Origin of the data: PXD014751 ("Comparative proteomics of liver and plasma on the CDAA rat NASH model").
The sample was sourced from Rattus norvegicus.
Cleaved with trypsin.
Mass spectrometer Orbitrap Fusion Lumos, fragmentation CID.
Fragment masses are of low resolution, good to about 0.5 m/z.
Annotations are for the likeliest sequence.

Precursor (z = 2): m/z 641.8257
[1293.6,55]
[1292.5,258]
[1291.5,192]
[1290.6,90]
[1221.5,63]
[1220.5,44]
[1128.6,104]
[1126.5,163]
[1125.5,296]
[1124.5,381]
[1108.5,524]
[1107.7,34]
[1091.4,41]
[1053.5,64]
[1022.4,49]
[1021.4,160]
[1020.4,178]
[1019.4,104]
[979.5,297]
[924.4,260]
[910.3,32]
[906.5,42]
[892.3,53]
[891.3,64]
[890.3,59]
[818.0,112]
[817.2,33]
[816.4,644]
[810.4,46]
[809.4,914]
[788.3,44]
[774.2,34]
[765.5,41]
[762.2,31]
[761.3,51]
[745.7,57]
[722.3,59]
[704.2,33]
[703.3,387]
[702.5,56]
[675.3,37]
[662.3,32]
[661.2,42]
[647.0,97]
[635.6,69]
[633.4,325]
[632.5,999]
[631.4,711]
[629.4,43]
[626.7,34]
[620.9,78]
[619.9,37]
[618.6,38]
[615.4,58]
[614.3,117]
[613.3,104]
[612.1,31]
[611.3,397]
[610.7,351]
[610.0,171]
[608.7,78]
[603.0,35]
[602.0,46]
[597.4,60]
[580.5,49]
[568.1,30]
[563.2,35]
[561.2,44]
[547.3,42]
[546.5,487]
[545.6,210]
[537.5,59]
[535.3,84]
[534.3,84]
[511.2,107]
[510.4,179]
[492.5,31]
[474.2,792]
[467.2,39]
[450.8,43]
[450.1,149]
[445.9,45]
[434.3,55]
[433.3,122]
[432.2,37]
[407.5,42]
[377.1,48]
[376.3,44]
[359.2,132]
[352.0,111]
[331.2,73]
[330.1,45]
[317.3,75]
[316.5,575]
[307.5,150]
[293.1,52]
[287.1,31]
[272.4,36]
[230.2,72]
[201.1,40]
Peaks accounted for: 467.2 is y3 +YER, 722.3 is y6 +AAL, 809.4 is y7 +S, 924.4 is y8 +D, 359.2 is b1 +(tmt)-E, 474.2 is b2 +D, 561.2 is b3 +S, 703.3 is b5 +AA, 816.4 is b6 +L, 979.5 is b7 +Y, 1108.5 is b8 +E, 287.1 is y2-NH3, 450.1 is y3-NH3, 614.3 is b4-H2O, 331.2 is a1, 675.3 is a5, 615.4 is b4-H2O isotope, 704.2 is b5 isotope, 810.4 is y7 isotope, 817.2 is b6 isotope
Potential peptides:
1) (tmt)-EDSAALYER - 0.99
Mods: a TMT 6/10/11-plex tag on the N-terminus
Molecular formula: C52[13C]4H88N13[15N]O20
Mass error: -2.8 ppm
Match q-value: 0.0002
From protein: Dimethylglycine dehydrogenase, mitochondrial (Dmgdh, Q63342)
Protein's organism: Rattus norvegicus
Precursor neutral mass: 1281.637 Da